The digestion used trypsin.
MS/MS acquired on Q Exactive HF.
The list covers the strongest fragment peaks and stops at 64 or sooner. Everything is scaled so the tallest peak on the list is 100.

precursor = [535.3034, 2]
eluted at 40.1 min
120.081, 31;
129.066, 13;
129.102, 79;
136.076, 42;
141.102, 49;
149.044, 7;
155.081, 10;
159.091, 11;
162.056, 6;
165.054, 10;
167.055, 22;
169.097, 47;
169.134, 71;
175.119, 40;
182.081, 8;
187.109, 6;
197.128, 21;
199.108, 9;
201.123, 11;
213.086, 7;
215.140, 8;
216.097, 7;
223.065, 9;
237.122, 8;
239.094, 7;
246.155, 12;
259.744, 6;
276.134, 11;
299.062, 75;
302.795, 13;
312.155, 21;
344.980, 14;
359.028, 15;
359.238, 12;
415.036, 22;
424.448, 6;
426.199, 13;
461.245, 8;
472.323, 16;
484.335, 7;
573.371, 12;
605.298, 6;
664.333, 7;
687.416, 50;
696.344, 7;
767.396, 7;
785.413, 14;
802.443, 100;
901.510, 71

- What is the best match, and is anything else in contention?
  APVDNTLLAR 0.99

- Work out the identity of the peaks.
  a2 (141.102) | b2 (169.097) | y1 (175.119) | y2 (246.155) | PVD internal (312.155) | y3 (359.238) | PVDN internal (426.199) | y4 (472.323) | y5 (573.371) | y6 (687.416) | y7-17 (785.413) | y7 (802.443) | y8 (901.510)

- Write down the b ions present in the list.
  b2.

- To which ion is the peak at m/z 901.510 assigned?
  m/z 901.510: y8, the last 8 residues (VDNTLLAR), charge 1+.

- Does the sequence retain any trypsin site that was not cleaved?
  Zero.